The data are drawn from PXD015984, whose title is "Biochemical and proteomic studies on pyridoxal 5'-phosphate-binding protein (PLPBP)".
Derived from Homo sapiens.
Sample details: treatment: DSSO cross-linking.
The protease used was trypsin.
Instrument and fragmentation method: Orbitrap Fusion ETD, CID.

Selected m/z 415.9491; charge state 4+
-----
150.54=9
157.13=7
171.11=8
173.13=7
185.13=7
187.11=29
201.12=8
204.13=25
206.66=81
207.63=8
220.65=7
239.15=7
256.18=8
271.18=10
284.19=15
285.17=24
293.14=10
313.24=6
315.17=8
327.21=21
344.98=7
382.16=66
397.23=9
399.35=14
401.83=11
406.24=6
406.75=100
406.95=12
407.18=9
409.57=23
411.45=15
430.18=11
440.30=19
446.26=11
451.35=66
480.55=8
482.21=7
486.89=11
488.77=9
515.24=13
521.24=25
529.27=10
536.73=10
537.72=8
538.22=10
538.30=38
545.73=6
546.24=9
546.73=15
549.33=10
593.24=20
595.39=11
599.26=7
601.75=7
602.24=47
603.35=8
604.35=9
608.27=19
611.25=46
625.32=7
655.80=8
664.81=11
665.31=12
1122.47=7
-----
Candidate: VRALEESNYELEGK with an aluminium ion in place of three protons (+23.958 Da); the site is not settled (confidence 90%)
From protein: Keratin, type I cytoskeletal 10 (KRT10, P13645)
Residues: 164-177
Protein's organism: Homo sapiens
Observed mass: 1659.767 Da
Fragment ions:
-----
150.54=9 = none
157.13=7 = none
171.11=8 = none
173.13=7 = none
185.13=7 = none
187.11=29 = y2-NH3
201.12=8 = none
204.13=25 = y2
206.66=81 = none
207.63=8 = none
220.65=7 = b4^2
239.15=7 = b2-NH3
256.18=8 = b2
271.18=10 = none
284.19=15 = none
285.17=24 = b5^2
293.14=10 = none
313.24=6 = none
315.17=8 = y3-H2O
327.21=21 = b3
344.98=7 = none
382.16=66 = none
397.23=9 = none
399.35=14 = none
401.83=11 = none
406.24=6 = none
406.75=100 = none
406.95=12 = none
407.18=9 = none
409.57=23 = none
411.45=15 = precursor-H2O^4
430.18=11 = y7-NH3^2
440.30=19 = b4
446.26=11 = y4
451.35=66 = none
480.55=8 = none
482.21=7 = y8^2
486.89=11 = none
488.77=9 = none
515.24=13 = none
521.24=25 = y13^3
529.27=10 = none
536.73=10 = none
537.72=8 = y9-H2O^2
538.22=10 = y9-H2O^2 iso1
538.30=38 = none
545.73=6 = none
546.24=9 = none
546.73=15 = y9^2
549.33=10 = none
593.24=20 = none
595.39=11 = none
599.26=7 = y5
601.75=7 = none
602.24=47 = y10-H2O^2
603.35=8 = none
604.35=9 = none
608.27=19 = b10^2
611.25=46 = y10^2
625.32=7 = none
655.80=8 = b11-H2O^2
664.81=11 = b11^2
665.31=12 = b11^2 iso1
1122.47=7 = none
-----